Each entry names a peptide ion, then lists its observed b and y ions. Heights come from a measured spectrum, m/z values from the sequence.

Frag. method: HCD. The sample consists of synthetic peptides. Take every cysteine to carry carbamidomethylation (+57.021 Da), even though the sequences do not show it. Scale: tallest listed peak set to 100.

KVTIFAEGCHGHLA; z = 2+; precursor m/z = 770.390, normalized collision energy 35
203.139 = 7 "y2"
228.171 = 41 "b2"
329.218 = 37 "b3"
340.198 = 48 "y3"
397.219 = 33 "y4"
442.302 = 11 "b4"
534.278 = 41 "y5"
549.743 = 11 "y10^2+"
600.795 = 11 "b11^2+"
669.325 = 19 "b12^2+"
694.309 = 7 "y6"
751.330 = 52 "y7"
880.373 = 30 "y8"
951.410 = 67 "y9"
1098.479 = 100 "y10"
1211.563 = 11 "y11"
1312.610 = 30 "y12"

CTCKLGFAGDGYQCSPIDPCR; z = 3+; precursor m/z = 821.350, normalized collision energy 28
175.119 = 5 "y1"
262.086 = 5 "b2"
379.187 = 28 "y6^2+"
422.116 = 4 "b3"
422.703 = 5 "y7^2+"
432.202 = 100 "y3"
502.718 = 3 "y8^2+"
547.229 = 23 "y4"
550.211 = 4 "b4"
566.747 = 3 "y9^2+"
584.250 = 11 "b11^2+"
663.295 = 10 "b5"
720.317 = 6 "b6"
729.811 = 13 "b13^2+"
757.366 = 72 "y6"
844.398 = 46 "y7"
867.385 = 5 "b7"
938.422 = 10 "b8"
1004.429 = 50 "y8"
1110.471 = 4 "b10"
1132.487 = 19 "y9"

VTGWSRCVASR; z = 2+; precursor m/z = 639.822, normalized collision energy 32
175.119 = 100 "y1"
201.123 = 37 "b2"
258.145 = 11 "b3"
262.151 = 13 "y2"
333.188 = 21 "y3"
418.214 = 15 "y7^2+"
432.257 = 18 "y4"
531.256 = 46 "b5"
539.764 = 33 "y9^2+"
590.288 = 23 "y10^2+"
592.287 = 35 "y5"
687.357 = 13 "b6"
946.456 = 22 "b8"
1017.493 = 32 "b9"
1104.526 = 55 "b10"

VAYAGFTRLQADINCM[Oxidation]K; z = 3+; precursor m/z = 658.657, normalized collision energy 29
147.113 = 6 "y1"
171.113 = 38 "b2"
294.148 = 6 "y2"
334.176 = 26 "b3"
405.213 = 5 "b4"
454.179 = 6 "y3"
462.235 = 2 "b5"
568.222 = 8 "y4"
632.810 = 3 "y10^2+"
681.306 = 10 "y5"
683.334 = 13 "y11^2+"
756.869 = 14 "y12^2+"
785.379 = 100 "y13^2+"
796.333 = 4 "y6"
820.898 = 69 "y14^2+"
867.370 = 5 "y7"
902.429 = 56 "y15^2+"
937.948 = 22 "y16^2+"
995.428 = 1 "y8"

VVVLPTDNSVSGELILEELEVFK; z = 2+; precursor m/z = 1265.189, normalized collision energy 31
147.113 = 5 "y1"
199.144 = 100 "b2"
294.181 = 14 "y2"
298.213 = 100 "b3"
393.250 = 9 "y3"
411.297 = 8 "b4"
522.292 = 8 "y4"
635.376 = 10 "y5"
764.419 = 9 "y6"
893.461 = 13 "y7"
925.499 = 1 "b9"
1006.546 = 21 "y8"
1024.567 = 1 "b10"
1060.044 = 14 "y19^2+"
1116.586 = 5 "y20^2+"
1119.630 = 9 "y9"
1232.714 = 11 "y10"
1361.756 = 3 "y11"
1418.778 = 12 "y12"
1505.810 = 26 "y13"
1604.878 = 5 "y14"
1691.910 = 5 "y15"
1805.953 = 3 "y16"

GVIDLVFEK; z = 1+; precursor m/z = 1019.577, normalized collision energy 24
147.113 = 2 "y1"
270.181 = 2 "b3"
276.155 = 3 "y2"
385.208 = 21 "b4"
423.224 = 100 "y3"
498.292 = 54 "b5"
522.292 = 44 "y4"
597.361 = 83 "b6"
635.376 = 58 "y5"
744.429 = 55 "b7"
750.403 = 25 "y6"
863.487 = 15 "y7"
873.472 = 60 "b8"